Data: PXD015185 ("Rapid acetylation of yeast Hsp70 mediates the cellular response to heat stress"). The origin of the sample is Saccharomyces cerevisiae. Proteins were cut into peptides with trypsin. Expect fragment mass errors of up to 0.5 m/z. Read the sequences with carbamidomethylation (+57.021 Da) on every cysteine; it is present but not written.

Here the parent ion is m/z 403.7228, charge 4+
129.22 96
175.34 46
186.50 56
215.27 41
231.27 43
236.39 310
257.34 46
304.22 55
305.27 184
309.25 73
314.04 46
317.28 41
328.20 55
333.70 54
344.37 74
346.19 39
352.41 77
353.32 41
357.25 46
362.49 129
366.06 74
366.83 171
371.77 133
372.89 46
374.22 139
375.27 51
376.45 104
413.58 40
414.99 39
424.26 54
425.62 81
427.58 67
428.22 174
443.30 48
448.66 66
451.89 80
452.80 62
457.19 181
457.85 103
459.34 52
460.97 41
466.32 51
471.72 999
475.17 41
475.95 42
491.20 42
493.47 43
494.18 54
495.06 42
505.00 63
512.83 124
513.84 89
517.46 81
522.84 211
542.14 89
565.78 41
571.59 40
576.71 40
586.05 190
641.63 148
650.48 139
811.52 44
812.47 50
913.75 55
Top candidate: AKIEEKPESEPAKR - high, 99%
Molecular formula: C69H118N20O24 | Theoretical neutral mass: 1610.8628 Da | Mass error: -0.4 ppm | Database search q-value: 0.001 | From protein: Poly(A) RNA polymerase protein 2 (PAP2, P53632) | Position in protein: 547-560 | Species: Saccharomyces cerevisiae
Labelled peaks: 236.39 = y4 2+, 305.27 = y8 3+, 357.25 = y3-NH3, 374.22 = y3, 375.27 = y3 iso1, 424.26 = b4-H2O, 457.19 = y8 2+, 471.72 = y12 3+, 586.05 = y10 2+, 650.48 = y11 2+